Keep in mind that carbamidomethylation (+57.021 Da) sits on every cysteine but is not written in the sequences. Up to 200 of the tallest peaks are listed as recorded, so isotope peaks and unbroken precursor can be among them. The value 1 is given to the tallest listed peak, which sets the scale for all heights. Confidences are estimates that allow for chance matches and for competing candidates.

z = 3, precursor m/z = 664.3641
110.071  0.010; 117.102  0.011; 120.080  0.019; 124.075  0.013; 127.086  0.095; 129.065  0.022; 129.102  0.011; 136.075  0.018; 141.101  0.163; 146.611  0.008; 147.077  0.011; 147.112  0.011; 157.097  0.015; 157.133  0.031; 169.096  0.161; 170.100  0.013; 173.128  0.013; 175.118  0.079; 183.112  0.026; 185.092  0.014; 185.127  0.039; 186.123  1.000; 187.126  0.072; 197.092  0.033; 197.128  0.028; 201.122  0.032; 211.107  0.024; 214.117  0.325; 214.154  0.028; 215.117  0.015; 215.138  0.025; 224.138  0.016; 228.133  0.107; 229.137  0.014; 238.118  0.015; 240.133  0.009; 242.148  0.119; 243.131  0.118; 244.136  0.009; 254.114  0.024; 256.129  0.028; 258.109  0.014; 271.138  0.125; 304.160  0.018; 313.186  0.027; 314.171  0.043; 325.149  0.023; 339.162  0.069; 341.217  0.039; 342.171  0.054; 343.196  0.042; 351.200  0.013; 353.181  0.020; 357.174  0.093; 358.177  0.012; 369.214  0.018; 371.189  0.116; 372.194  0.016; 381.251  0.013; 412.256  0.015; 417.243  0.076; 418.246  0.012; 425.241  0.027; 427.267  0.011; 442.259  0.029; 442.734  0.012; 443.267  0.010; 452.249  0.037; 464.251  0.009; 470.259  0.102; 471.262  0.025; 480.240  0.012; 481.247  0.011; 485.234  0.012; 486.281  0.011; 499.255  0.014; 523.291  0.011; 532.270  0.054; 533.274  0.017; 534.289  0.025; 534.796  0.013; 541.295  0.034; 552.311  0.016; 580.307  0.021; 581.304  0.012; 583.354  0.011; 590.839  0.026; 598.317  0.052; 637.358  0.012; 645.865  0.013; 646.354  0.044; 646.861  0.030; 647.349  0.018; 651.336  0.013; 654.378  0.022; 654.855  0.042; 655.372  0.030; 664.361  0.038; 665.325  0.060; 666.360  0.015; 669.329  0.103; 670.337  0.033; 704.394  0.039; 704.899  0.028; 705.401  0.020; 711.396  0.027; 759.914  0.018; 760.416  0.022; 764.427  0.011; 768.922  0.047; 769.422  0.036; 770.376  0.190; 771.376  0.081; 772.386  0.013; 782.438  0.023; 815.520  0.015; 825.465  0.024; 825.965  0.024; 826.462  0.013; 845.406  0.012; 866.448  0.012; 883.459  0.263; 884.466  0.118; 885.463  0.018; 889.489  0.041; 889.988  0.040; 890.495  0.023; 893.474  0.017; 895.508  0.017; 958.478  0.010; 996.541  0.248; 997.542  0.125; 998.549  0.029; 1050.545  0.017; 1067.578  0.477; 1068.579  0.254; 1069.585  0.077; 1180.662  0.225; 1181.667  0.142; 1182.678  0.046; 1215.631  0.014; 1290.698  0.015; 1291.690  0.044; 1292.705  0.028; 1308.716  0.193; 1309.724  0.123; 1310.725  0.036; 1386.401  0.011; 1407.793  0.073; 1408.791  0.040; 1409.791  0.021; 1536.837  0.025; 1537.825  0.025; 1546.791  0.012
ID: NVGAIEVQIAILTHDIER (confident, 99%)
Theoretical neutral mass: 1990.0847 Da
Backbone bonds with an ion: 16 of 17
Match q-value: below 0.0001
Stretches of unproven order: N1-V2
Ions assigned: Imm-H at 110.071 | GA internal at 129.065 | VG-CO internal at 129.102 | VG internal at 157.097 | AI-CO internal at 157.133 | y1 at 175.118 | AI internal at 185.127 | a2 at 186.123 | a2 isotope at 187.126 | b2-NH3 at 197.092 | LT-H2O internal at 197.128 | b2 at 214.117 | QI-CO internal at 214.154 | LT internal at 215.138 | VQ internal at 228.133 | VQ internal isotope at 229.137 | QI internal at 242.148 | IE internal at 243.131 | IE internal isotope at 244.136 | b3-NH3 at 254.114 | b3 at 271.138 | y2 at 304.160 | QIA internal at 313.186 | AIE internal at 314.171 | b4-NH3 at 325.149 | EVQ-H2O internal at 339.162 | VQI internal at 341.217 | b4 at 342.171 | EVQ internal at 357.174 | EVQ internal isotope at 358.177 | GAIE internal at 371.189 | GAIE internal isotope at 372.194 | VQIA internal at 412.256 | y3 at 417.243 | y3 isotope at 418.246 | IEVQ internal at 470.259 | IEVQ internal isotope at 471.262 | y4 at 532.270 | y4 isotope at 533.274 | y9++ at 534.289 | y10++ at 590.839 | y11-H2O++ at 645.865 | y11-NH3++ at 646.354 | y11-NH3++ isotope at 646.861 | p+++ at 664.361 | y5 at 669.329 | y5 isotope at 670.337 | y12++ at 704.394 | y12++ isotope at 704.899 | y12++ 2nd isotope at 705.401 | y13-H2O++ at 759.914 | y13-H2O++ isotope at 760.416 | y13++ at 768.922 | y13++ isotope at 769.422 | y6 at 770.376 | y6 isotope at 771.376 | y6 2nd isotope at 772.386 | y14++ at 825.465 | y14++ isotope at 825.965 | y14++ 2nd isotope at 826.462 | y7 at 883.459 | y7 isotope at 884.466 | y7 2nd isotope at 885.463 | y16++ at 889.489 | y16++ isotope at 889.988 | y16++ 2nd isotope at 890.495 | y8 at 996.541 | y8 isotope at 997.542 | y8 2nd isotope at 998.549 | y9-NH3 at 1050.545 | y9 at 1067.578 | y9 isotope at 1068.579 | y9 2nd isotope at 1069.585 | y10 at 1180.662 | y10 isotope at 1181.667 | y10 2nd isotope at 1182.678 | y11-H2O at 1290.698 | y11-NH3 at 1291.690 | y11 at 1308.716 | y11 isotope at 1309.724 | y11 2nd isotope at 1310.725 | y12 at 1407.793 | y12 isotope at 1408.791 | y12 2nd isotope at 1409.791 | y13 at 1536.837

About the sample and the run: Protease used: trypsin. Precursors were fragmented using HCD; instrument: Orbitrap Exploris 480.